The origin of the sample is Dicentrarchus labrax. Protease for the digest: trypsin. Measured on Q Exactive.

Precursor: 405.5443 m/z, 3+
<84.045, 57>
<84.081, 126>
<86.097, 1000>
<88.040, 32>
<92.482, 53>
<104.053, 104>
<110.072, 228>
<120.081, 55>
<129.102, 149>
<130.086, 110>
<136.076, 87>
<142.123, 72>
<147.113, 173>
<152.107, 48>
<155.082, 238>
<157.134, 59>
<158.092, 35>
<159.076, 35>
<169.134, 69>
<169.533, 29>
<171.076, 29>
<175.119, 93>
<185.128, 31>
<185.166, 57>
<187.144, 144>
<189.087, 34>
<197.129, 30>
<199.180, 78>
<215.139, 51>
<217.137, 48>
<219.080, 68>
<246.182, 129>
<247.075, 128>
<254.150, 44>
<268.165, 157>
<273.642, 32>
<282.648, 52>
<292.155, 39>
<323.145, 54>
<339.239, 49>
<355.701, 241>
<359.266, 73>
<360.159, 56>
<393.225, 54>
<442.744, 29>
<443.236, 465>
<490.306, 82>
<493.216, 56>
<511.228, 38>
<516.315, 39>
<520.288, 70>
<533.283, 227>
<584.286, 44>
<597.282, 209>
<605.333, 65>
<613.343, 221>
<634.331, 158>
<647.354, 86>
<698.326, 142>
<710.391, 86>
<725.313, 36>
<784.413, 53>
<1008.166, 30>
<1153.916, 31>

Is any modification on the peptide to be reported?
No modifications to list.

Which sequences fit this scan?
- GQHTSVDMLVK (very strong, 99%)

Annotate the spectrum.
y1 (147.11) | y2 (246.18) | y3 (359.27) | y4 (490.31) | y5 (605.33) | b3 (323.15) | b5 (511.23) | y1-H2O (129.10) | y1-NH3 (130.09) | b5-H2O (493.22) | a2 (158.09) | DML internal (360.16) | imm. Q-NH3 (84.05) | imm. K-NH3 (84.08) | imm. L/I (86.10) | imm. D (88.04) | imm. M (104.05) | imm. H (110.07)

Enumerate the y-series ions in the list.
y1, y2, y3, y4 and y5.

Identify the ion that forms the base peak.
The peak at m/z 86.097 comes from imm. L/I, that is, the immonium ion of leucine or isoleucine.